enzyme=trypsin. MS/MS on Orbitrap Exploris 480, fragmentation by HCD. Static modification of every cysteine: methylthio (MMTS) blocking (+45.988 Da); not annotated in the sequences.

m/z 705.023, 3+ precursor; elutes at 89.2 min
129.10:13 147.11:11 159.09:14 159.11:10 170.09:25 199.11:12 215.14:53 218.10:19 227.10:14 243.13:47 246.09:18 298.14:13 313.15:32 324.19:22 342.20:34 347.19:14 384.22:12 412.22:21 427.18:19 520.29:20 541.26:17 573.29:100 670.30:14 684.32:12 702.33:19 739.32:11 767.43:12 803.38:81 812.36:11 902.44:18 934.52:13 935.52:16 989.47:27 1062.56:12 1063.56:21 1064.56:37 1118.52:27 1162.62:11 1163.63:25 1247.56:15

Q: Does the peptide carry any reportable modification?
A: No modifications to list.

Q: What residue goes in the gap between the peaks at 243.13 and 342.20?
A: Peak-to-peak difference 99.07; matches valine (V), residue mass 99.07.

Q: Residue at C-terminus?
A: Residue: lysine (K).

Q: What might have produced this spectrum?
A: EIVLPTNVEESVTEPEAEK, almost certain, 99%

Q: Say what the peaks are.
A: {"129.10": "y(1)-H2O", "147.11": "y(1)", "199.11": "int. PT", "215.14": "a(2)", "227.10": "int. EP", "243.13": "b(2)", "298.14": "int. PEA", "313.15": "int. PTN", "324.19": "b(3)-H2O", "342.20": "b(3)", "347.19": "y(3)", "412.22": "int. PTNV", "427.18": "int. EPEA", "541.26": "int. PTNVE", "573.29": "y(5)", "670.30": "int. PTNVEE", "684.32": "y(6)-H2O", "702.33": "y(6)", "767.43": "b(7)", "803.38": "y(7)", "902.44": "y(8)", "989.47": "y(9)", "1118.52": "y(10)", "1247.56": "y(11)"}

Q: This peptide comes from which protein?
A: Uncharacterized protein (MARPO_0081s0068, A0A2R6WKH0), residues 3513 to 3531.

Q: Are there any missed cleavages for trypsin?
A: None.